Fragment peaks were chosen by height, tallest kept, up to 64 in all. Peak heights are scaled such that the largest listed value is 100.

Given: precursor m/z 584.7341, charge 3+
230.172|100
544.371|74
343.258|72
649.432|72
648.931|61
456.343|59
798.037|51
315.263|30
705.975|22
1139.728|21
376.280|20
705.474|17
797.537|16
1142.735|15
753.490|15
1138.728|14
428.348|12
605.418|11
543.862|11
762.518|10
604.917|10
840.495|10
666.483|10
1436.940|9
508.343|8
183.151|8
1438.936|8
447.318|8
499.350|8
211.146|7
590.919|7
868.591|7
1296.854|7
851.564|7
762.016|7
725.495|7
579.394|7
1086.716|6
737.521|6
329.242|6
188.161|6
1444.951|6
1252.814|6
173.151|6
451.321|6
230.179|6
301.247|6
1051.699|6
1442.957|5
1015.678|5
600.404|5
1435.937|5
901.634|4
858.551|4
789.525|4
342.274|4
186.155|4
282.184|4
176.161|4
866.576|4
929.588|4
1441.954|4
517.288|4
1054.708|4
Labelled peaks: 376.280 y1 +K(tmt) | 447.318 y2 +A | 544.371 y3 +P | 901.634 y4 +K(tmt) | 451.321 y4 2+ | 1015.678 y5 +N | 508.343 y5 2+ | 1086.716 y6 +A | 543.862 y6 2+ | 600.404 y7 2+ +L | 1296.854 y8 +P | 648.931 y8 2+ | 705.474 y9 2+ +L | 343.258 b1 +(tmt)-L | 456.343 b2 +L | 666.483 b4 +PL | 737.521 b5 +A | 851.564 b6 +N | 604.917 b7 2+ +K(tmt) | 315.263 a1 | 428.348 a2 | 183.151 internal LP-CO | 211.146 internal LP | 282.184 internal PLA | 753.490 internal PLANK(tmt) | 230.172 whole tag | 605.418 b7 2+ M+1 | 649.432 y8 2+ M+1 | 705.975 y9 2+ M+1
Leading candidate: (tmt)-LLPLANK(tmt)PAK(tmt)
Probability correct: 99%
PTMs: a TMT 6/10/11-plex tag on the N-terminus, a TMT 6/10/11-plex tag on K7 and a TMT 6/10/11-plex tag on K10; Molecular formula: C74[13C]12H149N16[15N]3O18; Share of listed intensity explained: 70%; Bonds covered: 9 of 9; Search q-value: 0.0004; From protein: Uncharacterized protein (Dhaf_2465, B8FU79)

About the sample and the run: In terms of species, the sample is from Desulfitobacterium hafniense DCB-2. The sample: strain: DCB-2; material: cells; extract: OFF-Gel peptide fraction; fraction: 12. Digestion enzyme: trypsin. Fragmentation: HCD; instrument: Orbitrap Fusion Lumos.